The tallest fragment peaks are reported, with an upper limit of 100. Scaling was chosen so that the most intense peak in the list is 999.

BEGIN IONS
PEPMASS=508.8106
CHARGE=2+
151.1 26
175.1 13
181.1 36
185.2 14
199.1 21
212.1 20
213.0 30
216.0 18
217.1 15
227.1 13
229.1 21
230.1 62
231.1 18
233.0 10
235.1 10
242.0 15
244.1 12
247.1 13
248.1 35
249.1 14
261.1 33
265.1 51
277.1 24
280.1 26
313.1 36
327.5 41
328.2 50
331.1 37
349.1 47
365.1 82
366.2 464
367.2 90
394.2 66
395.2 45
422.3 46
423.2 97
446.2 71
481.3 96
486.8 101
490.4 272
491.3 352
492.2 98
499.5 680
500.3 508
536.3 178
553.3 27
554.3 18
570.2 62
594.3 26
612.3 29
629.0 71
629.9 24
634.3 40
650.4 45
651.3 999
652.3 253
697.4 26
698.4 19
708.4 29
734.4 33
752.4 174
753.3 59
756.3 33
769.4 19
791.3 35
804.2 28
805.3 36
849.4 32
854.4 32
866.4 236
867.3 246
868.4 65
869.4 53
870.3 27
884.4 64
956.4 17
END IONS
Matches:
#1 R(+6.02)FLLDTNK(+4.03): 99%
Mods: a heavy SILAC label on R1 and a SILAC label on K8
Elemental formula: C39[13C]6H71[2H]4N13O13
Theoretical neutral mass: 1015.6060 Da
Matched intensity: 53%
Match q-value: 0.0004
Protein: DNA replication licensing factor MCM6 (MCM6, Q14566)
Measured neutral mass: 1015.607 Da
Order not fixed by the main ion series: F2-L3
Peak assignments: 151.1 y1, 265.1 y2, 366.2 y3, 481.3 y4, 594.3 y5, 854.4 y7, 423.2 b3, 536.3 b4, 651.3 b5, 752.4 b6, 866.4 b7, 248.1 y2-17, 349.1 y3-17, 634.3 b5-17, 734.4 b6-18, 849.4 b7-17, 499.5 parent-18^2+, 367.2 y3 M+1, 652.3 b5 M+1, 753.3 b6 M+1

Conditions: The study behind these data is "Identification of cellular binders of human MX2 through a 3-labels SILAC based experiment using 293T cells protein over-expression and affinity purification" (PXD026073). The biological source of the sample is Homo sapiens. The sample: strain: 293T; material: cell lysate; extract: streptavidin affinity purification. Proteolysis: trypsin. Instrument = LTQ Orbitrap Velos. MS2 resolution: low (0.5 m/z tolerance).